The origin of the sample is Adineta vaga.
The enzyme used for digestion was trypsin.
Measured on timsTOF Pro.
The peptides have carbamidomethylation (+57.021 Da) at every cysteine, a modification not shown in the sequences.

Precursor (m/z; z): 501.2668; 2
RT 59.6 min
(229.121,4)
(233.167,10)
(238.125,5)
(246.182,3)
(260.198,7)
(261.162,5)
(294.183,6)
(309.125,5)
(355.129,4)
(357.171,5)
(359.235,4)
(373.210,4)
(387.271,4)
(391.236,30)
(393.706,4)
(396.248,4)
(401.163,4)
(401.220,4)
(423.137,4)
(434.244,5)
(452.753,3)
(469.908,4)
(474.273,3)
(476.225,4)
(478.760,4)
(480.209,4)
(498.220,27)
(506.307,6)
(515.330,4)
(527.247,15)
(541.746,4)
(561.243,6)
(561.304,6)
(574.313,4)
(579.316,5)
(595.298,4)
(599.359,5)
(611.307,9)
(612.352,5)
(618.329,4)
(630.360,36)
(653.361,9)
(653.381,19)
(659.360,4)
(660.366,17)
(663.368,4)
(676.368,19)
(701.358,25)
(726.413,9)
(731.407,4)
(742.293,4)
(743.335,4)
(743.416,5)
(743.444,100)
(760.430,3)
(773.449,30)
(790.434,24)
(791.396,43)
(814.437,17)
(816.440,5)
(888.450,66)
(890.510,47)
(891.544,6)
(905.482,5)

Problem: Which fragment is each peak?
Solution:
| m/z | ion |
|---|---|
| 294.183 | y2 |
| 391.236 | y3 |
| 676.368 | y6 |
| 791.396 | y7 |
| 888.450 | y8 |
| 611.307 | b6 |
| 498.220 | internal PDGLD |

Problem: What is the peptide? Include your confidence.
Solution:
#1 LPDGLDPFK, strong

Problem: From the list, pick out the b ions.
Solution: b6.

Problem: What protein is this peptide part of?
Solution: Alcohol dehydrogenase (EDS130_LOCUS30641, A0A815DRH3, Adineta ricciae), residues 139 to 147.